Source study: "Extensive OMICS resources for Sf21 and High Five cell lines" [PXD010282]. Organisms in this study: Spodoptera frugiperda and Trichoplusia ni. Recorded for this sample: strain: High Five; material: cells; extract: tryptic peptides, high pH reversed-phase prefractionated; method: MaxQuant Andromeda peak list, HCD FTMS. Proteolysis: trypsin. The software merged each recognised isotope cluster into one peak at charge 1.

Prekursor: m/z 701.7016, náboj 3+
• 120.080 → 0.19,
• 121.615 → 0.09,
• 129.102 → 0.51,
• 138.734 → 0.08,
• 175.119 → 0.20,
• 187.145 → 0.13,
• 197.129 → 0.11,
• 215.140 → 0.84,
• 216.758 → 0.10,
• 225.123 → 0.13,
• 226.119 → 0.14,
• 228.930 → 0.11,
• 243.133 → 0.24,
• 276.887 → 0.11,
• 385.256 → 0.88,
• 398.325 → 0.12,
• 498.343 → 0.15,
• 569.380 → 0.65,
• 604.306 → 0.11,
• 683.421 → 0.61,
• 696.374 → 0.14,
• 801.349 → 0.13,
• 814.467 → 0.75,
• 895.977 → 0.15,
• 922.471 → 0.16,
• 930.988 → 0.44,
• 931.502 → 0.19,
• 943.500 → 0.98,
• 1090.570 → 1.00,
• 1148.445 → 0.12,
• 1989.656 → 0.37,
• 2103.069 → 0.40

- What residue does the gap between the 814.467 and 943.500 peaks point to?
  Peak-to-peak difference 129.033; matches glutamate (E), residue mass 129.043.

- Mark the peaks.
  175.119 y1 +R, 385.256 y3 +PL, 498.343 y4 +I, 569.380 y5 +A, 683.421 y6 +N, 814.467 y7 +M, 943.500 y8 +E, 1090.570 y9 +F, 930.988 y16^2+, 243.133 b2 +EL, 922.471 y16-NH3^2+, 225.123 b2-H2O, 215.140 a2, 120.080 immonium F

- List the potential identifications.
  ELADKDVNKFEMNAIPLR
Conf.: confident, 99%

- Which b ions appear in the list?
  b2.

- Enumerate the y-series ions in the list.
  y1, y3, y4, y5, y6, y7, y8, y9 and y16.

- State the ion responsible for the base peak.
  That peak, m/z 1090.570, is y9: the last 9 residues (FEMNAIPLR), charge 1+.